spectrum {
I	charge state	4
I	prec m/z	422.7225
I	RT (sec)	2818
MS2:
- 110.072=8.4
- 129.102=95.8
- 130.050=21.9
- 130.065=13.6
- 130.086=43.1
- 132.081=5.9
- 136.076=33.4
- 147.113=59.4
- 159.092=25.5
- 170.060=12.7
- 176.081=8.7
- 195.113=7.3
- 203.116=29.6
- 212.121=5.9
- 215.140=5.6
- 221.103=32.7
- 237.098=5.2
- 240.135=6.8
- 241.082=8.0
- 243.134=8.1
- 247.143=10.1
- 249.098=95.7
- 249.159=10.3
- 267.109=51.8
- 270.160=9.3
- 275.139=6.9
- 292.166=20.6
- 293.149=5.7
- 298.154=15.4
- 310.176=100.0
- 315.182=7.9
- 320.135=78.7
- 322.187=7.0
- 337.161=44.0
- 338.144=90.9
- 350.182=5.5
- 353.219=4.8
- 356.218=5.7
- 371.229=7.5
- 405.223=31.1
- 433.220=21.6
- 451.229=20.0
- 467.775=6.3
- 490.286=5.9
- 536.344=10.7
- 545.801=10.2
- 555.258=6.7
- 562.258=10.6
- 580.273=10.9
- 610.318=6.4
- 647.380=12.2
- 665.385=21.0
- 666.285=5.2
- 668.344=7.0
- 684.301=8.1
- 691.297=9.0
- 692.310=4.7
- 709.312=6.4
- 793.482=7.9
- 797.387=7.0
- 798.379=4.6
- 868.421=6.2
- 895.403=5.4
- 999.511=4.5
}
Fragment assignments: [(110.072, "Imm-H"), (129.102, "y1-H2O"), (130.086, "y1-NH3"), (136.076, "Imm-Y"), (147.113, "y1"), (159.092, "Imm-W"), (215.140, "internal IE-CO"), (243.134, "internal IE"), (249.098, "b2-H2O"), (267.109, "b2"), (292.166, "y2-H2O"), (293.149, "y2-NH3"), (310.176, "y2"), (315.182, "internal WK"), (320.135, "b3-H2O"), (322.187, "internal HAI"), (338.144, "b3"), (353.219, "internal KEL-H2O"), (356.218, "internal ELI"), (371.229, "internal KEL"), (433.220, "b4-H2O"), (451.229, "b4"), (490.286, "y7^2"), (536.344, "y4"), (545.801, "y8-H2O^2"), (562.258, "b5-H2O"), (580.273, "b5"), (610.318, "y9-H2O^2"), (647.380, "y5-H2O"), (665.385, "y5"), (691.297, "b6-H2O"), (709.312, "b6"), (793.482, "y6")]
Proposed peptides:
1. EHAIEEWKELIYK: firm, 99%
Calculated monoisotopic mass: 1686.8617 Da
Error: -0.5 ppm
Cleavages seen: 10 of 12
From protein: Mitogen-activated protein kinase 9 (MAPK9, P45984)
Position in protein: 346-358
Species: Homo sapiens
Residues whose order the peaks leave open: E1-H2

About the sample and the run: Sample source (organism): Homo sapiens. Digestion of the proteins employed trypsin. MS/MS fragmentation: HCD.